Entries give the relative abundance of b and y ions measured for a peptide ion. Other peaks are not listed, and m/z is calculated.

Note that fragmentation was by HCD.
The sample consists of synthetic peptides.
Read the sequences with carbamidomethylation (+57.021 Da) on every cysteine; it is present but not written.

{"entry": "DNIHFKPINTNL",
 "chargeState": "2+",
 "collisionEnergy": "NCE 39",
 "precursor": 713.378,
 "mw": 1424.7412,
 "mz": [132.102,230.077,246.145,343.161,347.193,378.195,426.722,461.235,480.220,483.264,540.285,590.809,627.289,671.372,755.383,799.467,965.520,1079.563,1083.595],
 "y": [7,100,15,8,5,1,5,3,82,3,7,1,40,6,11,4,5,2,2],
 "label": ["y1","b2","y2","b3","y3","b6(2+)","b7(2+)","y4","b4","b8(2+)","b9(2+)","b10(2+)","b5","y6","b6","y7","b8","b9","y9"]}

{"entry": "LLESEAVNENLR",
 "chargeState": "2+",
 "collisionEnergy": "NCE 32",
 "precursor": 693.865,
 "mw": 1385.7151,
 "mz": [175.119,227.175,288.203,356.218,402.246,443.250,531.289,572.293,643.330,645.331,744.400,815.437,944.480,1031.512,1160.554,1273.638],
 "y": [13,68,4,12,13,4,12,2,3,69,57,78,35,94,100,8],
 "label": ["y1","b2","y2","b3","y3","b4","y4","b5","b6","y5","y6","y7","y8","y9","y10","y11"]}

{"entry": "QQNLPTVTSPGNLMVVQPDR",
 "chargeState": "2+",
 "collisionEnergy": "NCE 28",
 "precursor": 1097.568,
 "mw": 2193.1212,
 "mz": [175.119,257.124,371.167,387.199,484.251,515.257,614.326,682.352,713.394,781.420,844.435,855.946,882.468,912.488,957.519,969.500,1033.539,1225.636,1312.668,1413.715,1512.784,1710.884],
 "y": [17,29,43,68,71,47,28,4,21,18,16,47,13,14,6,15,4,100,54,65,11,71],
 "label": ["y1","b2","b3","y3","b4","y4","y5","b6","y6","b7","y7","y16(2+)","b8","y17(2+)","y8","b9","y19(2+)","y11","y12","y13","y14","y16"]}

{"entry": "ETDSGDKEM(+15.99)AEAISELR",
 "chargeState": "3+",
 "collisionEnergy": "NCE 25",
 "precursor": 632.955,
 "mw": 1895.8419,
 "mz": [175.119,231.098,252.642,288.203,309.184,344.703,346.124,409.224,417.246,433.157,444.743,490.178,504.278,505.193,518.261,540.711,605.232,617.362,640.751,646.829,688.399,697.293,704.343,732.854,776.370,817.441,833.883,862.342,884.407,888.479,1009.378,1035.514,1080.415,1164.557,1280.495],
 "y": [4,15,1,17,9,2,3,2,13,2,2,2,100,2,3,4,7,67,11,9,92,1,11,45,39,24,75,1,7,15,2,1,2,2,3],
 "label": ["y1","b2","y4(2+)","y2","y5(2+)","y6(2+)","b3","y7(2+)","y3","b4","y8(2+)","b5","y4","b9(2+)","y9(2+)","b10(2+)","b11(2+)","y5","b12(2+)","y11(2+)","y6","b13(2+)","y12(2+)","y13(2+)","y14(2+)","y7","y15(2+)","b8","y16(2+)","y8","b9","y9","b10","y10","b12"]}